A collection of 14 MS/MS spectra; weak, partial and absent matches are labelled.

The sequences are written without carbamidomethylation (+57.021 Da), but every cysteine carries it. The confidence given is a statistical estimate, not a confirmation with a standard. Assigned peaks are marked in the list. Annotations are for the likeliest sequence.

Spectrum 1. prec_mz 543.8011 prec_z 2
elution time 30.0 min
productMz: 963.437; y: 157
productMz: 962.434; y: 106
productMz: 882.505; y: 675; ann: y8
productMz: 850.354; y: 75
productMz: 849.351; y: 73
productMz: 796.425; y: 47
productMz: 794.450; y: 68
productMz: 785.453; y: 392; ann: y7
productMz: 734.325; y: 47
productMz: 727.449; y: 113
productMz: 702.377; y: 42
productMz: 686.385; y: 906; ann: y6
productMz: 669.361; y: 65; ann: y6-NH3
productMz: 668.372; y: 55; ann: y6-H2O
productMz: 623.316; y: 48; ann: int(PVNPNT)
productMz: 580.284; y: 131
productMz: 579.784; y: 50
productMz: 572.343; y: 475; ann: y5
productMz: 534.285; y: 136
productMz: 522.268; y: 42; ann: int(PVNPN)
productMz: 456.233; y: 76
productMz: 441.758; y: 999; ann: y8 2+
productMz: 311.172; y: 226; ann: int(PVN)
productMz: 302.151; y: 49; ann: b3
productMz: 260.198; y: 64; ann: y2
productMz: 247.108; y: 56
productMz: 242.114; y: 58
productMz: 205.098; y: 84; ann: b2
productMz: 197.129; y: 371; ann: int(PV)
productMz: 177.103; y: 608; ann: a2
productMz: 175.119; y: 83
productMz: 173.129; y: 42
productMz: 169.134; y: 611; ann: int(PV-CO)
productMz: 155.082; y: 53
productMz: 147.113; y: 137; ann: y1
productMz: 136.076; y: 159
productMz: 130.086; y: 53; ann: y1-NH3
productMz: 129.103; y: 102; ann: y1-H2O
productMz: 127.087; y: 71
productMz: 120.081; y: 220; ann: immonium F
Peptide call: GFPVNPNTLK (99%)
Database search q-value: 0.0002
Species: Homo sapiens
Neutral mass: 1085.588 Da

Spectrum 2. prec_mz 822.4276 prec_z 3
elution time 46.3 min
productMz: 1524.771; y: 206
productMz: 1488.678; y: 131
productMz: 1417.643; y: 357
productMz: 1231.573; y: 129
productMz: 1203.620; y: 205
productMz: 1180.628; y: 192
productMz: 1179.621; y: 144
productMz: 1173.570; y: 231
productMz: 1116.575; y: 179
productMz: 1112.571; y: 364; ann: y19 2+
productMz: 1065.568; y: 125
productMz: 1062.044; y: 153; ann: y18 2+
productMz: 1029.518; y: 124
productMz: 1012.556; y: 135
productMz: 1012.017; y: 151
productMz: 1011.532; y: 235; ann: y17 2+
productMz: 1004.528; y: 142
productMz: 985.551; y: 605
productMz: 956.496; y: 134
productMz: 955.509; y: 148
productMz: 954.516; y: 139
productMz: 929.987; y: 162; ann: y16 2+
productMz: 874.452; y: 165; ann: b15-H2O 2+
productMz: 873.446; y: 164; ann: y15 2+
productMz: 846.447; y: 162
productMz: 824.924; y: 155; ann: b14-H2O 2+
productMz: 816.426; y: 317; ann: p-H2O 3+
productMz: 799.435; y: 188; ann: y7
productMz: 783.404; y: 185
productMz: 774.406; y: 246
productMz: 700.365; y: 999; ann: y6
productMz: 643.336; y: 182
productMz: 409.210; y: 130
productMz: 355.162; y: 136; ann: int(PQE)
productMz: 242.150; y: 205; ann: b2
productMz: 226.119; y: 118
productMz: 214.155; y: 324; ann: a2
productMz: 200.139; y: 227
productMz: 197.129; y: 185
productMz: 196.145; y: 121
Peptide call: QLTTYLTDRIDAFQVPQEAQK (90%)
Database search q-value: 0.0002
Species: Homo sapiens
Neutral mass: 2464.261 Da

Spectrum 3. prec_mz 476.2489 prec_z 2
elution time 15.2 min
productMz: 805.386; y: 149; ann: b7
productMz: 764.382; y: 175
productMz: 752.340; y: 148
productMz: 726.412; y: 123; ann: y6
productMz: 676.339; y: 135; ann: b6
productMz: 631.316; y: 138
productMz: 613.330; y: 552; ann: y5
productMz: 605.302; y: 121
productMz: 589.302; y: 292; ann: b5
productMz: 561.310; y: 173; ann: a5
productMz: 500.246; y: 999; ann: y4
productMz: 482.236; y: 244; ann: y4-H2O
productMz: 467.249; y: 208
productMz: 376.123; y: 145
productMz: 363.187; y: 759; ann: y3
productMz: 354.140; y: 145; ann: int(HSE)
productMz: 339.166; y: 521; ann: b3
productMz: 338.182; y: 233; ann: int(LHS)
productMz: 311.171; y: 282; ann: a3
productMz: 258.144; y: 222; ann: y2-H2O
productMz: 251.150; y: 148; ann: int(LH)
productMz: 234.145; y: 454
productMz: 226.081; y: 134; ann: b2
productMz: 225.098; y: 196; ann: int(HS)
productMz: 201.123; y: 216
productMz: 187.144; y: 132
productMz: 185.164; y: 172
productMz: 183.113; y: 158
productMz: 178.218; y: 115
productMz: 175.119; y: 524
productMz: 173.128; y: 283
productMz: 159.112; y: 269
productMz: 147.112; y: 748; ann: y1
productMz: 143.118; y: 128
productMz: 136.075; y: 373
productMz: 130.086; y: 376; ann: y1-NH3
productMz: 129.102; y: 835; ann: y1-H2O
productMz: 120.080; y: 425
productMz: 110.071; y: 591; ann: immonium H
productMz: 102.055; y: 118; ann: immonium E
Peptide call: (pyro)-QNLLHSEK (99%)
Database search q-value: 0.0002
Species: Homo sapiens
Neutral mass: 950.483 Da

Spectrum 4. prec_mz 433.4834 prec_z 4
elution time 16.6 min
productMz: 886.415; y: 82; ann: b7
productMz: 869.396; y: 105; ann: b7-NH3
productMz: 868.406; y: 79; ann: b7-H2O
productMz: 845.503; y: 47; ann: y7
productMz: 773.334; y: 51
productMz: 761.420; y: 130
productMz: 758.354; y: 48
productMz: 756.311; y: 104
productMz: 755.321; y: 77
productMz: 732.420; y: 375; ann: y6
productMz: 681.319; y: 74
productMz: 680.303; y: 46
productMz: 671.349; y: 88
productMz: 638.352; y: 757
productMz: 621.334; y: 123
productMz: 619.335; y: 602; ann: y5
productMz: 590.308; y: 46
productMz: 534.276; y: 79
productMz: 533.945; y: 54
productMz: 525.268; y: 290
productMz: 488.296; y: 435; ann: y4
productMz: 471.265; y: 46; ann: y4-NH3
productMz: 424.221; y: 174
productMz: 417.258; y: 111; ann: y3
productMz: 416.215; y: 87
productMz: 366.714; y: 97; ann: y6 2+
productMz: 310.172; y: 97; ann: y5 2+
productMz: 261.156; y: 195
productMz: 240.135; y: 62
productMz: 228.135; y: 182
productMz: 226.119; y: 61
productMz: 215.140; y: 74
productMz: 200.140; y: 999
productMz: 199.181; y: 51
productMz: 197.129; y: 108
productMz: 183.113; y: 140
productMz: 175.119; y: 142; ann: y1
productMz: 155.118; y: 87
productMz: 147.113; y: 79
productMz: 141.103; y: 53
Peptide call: IQKEEEEILMANKR (90%)
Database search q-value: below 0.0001
Species: Homo sapiens
Neutral mass: 1729.904 Da

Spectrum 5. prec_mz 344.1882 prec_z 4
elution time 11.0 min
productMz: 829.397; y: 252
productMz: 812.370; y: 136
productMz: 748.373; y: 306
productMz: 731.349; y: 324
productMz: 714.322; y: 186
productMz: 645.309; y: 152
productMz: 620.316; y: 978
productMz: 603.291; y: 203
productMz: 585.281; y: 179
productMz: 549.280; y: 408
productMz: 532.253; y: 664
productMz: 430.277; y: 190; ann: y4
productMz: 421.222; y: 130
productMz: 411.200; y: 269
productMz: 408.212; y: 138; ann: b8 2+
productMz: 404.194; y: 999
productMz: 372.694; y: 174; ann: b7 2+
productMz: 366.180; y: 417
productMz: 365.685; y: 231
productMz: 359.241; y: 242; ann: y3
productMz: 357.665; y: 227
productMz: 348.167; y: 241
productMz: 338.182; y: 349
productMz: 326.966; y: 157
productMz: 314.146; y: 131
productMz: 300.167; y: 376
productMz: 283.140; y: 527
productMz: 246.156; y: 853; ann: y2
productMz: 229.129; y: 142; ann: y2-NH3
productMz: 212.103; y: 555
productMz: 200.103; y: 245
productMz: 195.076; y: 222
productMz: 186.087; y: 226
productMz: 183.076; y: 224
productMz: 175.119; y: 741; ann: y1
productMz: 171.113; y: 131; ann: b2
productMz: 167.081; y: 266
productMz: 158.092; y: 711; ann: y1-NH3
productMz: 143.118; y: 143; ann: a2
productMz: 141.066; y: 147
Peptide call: VAVHHAEAEALAR (99%)
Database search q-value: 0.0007
Species: Homo sapiens
Neutral mass: 1372.724 Da

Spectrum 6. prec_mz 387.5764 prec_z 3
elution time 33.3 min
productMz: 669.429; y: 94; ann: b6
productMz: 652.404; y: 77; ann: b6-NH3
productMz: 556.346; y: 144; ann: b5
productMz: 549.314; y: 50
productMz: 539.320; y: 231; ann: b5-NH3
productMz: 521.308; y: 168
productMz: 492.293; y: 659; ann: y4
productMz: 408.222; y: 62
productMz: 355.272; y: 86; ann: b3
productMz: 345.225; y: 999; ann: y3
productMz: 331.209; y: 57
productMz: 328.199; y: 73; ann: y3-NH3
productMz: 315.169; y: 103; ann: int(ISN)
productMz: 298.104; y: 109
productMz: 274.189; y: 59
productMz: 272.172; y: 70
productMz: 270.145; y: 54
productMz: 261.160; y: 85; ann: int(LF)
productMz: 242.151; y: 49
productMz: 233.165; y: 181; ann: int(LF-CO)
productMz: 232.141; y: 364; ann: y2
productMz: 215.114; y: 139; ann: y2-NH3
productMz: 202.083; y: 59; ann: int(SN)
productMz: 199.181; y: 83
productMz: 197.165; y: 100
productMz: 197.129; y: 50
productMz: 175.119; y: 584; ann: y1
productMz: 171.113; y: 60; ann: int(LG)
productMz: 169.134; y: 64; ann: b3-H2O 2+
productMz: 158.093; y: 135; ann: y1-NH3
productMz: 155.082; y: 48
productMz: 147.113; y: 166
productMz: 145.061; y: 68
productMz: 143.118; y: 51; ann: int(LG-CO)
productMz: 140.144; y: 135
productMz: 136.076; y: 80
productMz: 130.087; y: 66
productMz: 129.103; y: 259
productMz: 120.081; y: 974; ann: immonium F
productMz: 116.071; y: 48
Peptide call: KIISNLFLGR (99%)
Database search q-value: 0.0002
Species: Homo sapiens
Neutral mass: 1159.707 Da

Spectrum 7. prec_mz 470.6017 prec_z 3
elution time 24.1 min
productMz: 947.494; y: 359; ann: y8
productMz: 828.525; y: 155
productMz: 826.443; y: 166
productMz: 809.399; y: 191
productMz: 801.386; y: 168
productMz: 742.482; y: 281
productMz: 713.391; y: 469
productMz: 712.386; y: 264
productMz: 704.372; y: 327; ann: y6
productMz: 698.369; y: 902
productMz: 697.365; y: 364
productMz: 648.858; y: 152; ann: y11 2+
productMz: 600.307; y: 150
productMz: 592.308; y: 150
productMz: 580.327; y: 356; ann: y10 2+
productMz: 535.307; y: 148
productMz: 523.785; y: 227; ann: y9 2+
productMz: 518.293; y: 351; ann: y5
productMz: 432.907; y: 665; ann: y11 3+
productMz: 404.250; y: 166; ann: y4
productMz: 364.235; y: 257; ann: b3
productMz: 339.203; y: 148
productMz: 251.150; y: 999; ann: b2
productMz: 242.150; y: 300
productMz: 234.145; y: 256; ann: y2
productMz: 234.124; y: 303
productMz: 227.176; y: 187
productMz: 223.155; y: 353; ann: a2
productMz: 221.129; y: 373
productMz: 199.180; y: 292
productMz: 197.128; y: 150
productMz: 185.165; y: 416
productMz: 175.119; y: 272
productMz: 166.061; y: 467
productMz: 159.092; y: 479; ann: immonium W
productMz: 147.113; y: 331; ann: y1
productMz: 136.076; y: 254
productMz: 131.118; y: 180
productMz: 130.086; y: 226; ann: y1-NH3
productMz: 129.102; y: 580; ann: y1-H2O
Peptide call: IHLVDKWNGLSK (99%)
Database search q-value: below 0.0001
Species: Homo sapiens
Neutral mass: 1408.783 Da

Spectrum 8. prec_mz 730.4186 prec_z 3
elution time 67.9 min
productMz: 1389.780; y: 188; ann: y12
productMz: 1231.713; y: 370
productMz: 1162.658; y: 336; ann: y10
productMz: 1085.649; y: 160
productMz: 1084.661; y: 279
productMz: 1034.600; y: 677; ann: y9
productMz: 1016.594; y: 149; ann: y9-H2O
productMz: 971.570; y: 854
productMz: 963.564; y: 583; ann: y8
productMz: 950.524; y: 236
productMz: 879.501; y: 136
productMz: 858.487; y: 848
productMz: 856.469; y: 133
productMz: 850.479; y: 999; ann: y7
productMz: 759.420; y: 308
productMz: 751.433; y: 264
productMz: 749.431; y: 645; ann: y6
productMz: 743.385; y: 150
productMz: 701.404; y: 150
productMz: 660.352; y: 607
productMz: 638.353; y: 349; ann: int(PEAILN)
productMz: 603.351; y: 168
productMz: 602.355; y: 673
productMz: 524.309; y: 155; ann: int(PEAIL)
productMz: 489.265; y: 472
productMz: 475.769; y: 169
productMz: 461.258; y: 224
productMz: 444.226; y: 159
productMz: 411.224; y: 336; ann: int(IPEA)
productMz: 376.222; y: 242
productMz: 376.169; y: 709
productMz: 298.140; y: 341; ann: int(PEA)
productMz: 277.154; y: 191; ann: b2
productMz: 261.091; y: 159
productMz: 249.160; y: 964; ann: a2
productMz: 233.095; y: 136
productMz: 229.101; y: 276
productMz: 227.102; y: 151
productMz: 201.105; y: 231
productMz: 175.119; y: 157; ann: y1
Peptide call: YIPEAILNLQALTFLNISR (99%)
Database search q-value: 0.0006
Species: Homo sapiens
Neutral mass: 2188.234 Da

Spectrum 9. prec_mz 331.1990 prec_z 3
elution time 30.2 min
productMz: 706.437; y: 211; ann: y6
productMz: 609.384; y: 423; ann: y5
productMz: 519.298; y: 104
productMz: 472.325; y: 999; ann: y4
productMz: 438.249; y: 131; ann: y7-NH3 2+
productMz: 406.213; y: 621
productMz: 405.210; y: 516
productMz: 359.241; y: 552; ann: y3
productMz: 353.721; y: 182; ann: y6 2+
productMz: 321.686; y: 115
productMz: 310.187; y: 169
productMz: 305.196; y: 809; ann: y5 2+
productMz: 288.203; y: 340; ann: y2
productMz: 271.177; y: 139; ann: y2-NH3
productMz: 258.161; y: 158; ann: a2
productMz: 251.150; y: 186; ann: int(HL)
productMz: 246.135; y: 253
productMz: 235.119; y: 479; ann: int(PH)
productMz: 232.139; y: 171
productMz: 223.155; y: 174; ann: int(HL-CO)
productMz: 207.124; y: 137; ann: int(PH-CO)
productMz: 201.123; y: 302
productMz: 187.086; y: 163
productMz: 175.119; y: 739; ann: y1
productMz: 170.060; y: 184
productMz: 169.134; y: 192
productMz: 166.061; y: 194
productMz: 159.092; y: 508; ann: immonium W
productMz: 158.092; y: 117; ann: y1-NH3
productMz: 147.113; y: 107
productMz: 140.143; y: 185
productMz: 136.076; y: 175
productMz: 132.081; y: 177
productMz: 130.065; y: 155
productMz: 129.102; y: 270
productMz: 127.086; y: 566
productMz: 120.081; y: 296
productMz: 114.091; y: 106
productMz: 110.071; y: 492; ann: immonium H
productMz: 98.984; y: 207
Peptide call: VWPHLALR (99%)
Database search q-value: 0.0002
Species: Homo sapiens
Neutral mass: 990.575 Da

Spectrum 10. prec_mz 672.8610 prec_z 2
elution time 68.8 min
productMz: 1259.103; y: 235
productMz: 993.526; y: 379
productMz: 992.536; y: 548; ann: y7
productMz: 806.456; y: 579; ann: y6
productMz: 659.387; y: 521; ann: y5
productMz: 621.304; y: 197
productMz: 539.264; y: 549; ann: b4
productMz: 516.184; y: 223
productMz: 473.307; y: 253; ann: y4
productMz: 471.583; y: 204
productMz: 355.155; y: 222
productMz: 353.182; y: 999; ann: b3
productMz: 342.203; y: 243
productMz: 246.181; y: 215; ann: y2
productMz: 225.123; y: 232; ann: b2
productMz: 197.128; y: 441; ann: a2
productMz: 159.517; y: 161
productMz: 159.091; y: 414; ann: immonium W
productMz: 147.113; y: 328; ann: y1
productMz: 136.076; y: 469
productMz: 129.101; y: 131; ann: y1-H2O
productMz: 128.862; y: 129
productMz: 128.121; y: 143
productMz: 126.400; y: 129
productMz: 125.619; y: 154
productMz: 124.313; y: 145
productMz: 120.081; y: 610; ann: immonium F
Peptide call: (pyro)-QIQWFWQVVK (99%)
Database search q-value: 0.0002
Species: Homo sapiens
Neutral mass: 1343.707 Da

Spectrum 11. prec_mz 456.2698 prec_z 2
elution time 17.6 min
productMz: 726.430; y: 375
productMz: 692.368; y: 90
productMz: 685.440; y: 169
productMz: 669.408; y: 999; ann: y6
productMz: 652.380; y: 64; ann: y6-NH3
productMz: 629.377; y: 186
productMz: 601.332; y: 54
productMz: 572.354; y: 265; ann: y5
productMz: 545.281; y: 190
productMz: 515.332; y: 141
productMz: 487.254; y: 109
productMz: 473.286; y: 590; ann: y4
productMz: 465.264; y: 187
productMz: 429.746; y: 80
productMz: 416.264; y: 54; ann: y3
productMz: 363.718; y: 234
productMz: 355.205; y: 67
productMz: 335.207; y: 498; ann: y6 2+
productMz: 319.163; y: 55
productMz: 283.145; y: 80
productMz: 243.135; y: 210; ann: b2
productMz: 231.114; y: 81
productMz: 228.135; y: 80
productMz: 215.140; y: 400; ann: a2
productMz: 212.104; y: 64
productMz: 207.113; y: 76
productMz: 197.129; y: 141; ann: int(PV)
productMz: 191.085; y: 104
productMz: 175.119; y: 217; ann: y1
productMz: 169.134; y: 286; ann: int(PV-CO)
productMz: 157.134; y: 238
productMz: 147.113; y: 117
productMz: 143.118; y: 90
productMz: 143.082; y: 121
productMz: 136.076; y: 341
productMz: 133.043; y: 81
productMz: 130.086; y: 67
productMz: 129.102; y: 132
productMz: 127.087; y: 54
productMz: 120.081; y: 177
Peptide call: IEPVGIQR (99%)
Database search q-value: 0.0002
Species: Homo sapiens
Neutral mass: 910.525 Da

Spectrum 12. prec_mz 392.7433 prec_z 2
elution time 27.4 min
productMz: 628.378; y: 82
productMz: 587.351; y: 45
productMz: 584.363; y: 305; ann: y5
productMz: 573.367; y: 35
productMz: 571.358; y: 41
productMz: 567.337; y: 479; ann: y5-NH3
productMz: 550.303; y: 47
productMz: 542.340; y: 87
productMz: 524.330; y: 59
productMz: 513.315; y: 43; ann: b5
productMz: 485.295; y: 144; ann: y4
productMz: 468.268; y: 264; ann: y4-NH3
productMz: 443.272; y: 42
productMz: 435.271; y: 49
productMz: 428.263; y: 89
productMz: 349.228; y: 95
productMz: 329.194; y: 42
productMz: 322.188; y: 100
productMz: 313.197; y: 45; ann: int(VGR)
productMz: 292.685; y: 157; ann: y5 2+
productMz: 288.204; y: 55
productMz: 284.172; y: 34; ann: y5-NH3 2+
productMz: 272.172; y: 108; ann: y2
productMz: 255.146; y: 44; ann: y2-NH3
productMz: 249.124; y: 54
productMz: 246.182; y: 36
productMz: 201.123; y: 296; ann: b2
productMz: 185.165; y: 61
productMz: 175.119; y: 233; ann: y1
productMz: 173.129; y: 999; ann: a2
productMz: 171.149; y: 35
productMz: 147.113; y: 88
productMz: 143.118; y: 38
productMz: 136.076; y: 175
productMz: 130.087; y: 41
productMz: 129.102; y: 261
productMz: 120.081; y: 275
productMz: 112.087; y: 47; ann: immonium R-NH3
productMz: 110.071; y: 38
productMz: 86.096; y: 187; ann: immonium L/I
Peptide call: LSVGRPR (75%)
Neutral mass: 783.472 Da

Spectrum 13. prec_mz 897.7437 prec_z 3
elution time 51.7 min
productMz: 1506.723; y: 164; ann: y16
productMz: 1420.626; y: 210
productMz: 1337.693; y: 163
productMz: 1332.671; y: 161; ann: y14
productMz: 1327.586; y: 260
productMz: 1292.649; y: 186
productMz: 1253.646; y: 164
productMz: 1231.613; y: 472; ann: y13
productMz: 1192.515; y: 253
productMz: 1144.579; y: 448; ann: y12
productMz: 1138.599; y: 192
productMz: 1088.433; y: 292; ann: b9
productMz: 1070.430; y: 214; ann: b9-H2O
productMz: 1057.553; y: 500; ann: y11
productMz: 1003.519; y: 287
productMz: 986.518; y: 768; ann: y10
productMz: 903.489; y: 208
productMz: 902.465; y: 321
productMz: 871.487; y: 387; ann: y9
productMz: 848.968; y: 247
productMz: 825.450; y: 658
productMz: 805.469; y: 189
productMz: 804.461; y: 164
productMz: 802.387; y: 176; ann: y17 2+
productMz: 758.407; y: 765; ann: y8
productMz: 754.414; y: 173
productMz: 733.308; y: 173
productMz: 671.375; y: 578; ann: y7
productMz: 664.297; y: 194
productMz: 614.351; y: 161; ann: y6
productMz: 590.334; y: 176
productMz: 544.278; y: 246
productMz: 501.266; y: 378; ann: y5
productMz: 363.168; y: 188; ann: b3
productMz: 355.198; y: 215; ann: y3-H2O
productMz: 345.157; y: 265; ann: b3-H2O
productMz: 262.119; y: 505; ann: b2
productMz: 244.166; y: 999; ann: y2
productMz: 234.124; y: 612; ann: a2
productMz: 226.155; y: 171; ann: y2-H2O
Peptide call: NFTFNDDFSPSSTSSADLSGLGAEPK (99%)
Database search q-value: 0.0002
Species: Homo sapiens
Neutral mass: 2690.209 Da

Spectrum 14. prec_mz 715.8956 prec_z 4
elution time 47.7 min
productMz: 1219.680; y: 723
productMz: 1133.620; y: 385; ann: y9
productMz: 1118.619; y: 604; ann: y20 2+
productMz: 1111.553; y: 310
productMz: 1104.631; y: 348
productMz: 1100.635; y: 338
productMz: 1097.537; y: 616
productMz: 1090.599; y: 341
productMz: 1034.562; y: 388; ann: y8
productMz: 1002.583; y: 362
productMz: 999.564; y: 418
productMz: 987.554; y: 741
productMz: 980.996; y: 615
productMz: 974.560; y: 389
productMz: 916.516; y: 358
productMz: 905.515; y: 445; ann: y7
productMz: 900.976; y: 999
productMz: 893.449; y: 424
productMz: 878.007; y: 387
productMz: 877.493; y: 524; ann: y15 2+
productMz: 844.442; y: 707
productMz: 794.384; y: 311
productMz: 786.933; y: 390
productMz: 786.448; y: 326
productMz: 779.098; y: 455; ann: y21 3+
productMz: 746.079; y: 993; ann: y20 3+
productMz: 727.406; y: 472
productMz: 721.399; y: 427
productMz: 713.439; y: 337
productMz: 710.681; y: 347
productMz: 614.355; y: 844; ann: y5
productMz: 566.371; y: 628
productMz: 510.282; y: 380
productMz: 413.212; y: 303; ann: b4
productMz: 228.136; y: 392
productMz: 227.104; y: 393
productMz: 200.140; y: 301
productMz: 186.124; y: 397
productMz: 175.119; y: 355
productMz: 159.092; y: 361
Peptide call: VAQNLVGPDNVHVALSLVEYKPELQK (90%)
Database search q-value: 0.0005
Species: Homo sapiens
Neutral mass: 2859.553 Da

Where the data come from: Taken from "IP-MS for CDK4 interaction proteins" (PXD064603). Source species: Homo sapiens. Conditions of this sample: strain: HEK-293T; material: cells; genotype: Flag-CDK4 overexpression; treatment: anti-Flag immunoprecipitation; time: 48 h after transfection; extract: Flag M2-agarose pull-down, SDS-PAGE. Proteolysis: trypsin. Fragment spectra were generated by HCD and measured on Orbitrap Fusion Lumos.